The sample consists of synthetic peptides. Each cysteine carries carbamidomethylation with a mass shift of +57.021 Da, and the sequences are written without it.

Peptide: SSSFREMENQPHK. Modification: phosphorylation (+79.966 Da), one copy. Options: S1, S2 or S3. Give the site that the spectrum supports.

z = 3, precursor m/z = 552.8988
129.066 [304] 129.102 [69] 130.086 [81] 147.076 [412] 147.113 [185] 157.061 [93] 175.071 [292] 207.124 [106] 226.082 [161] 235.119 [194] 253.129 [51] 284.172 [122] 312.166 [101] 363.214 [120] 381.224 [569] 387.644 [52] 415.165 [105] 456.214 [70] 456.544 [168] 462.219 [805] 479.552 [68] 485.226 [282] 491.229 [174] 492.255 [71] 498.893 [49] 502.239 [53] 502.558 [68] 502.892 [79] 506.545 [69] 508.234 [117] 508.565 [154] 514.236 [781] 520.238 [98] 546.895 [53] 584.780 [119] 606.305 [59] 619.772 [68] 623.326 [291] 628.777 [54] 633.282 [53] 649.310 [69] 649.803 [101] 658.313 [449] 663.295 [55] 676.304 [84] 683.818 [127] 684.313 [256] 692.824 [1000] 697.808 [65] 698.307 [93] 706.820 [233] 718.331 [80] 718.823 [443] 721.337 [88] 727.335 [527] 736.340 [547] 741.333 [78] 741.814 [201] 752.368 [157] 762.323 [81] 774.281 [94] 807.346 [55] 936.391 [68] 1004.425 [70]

A fit to b2 at 175.071 and y11^2 at 741.814 is obtained with S3 and not with S2. Fits S3, not S1: b2 at 175.071 and y11^2 at 741.814. The modification is on S3: SSS[Phospho]FREMENQPHK.

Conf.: 0.99
Annotation:
692.824,y11-H3PO4^2
381.224,y3
736.340,y12-H3PO4^2
658.313,y10^2
147.076,a2
175.071,b2
623.326,y5
741.814,y11^2
235.119,int PH
147.113,y1
752.368,y6
284.172,y2
363.214,y3-H2O
584.780,y9^2
207.124,int PH-CO
312.166,y5^2
649.803,y10-NH3^2
520.238,p-H3PO4^3
774.281,b6
157.061,b2-H2O
676.304,b6-H3PO4
130.086,y1-NH3
492.255,y4-NH3
129.102,y1-H2O
649.310,y10-H2O^2
936.391,b8-H3PO4
807.346,b7-H3PO4
546.895,p-H2O^3
387.644,b6^2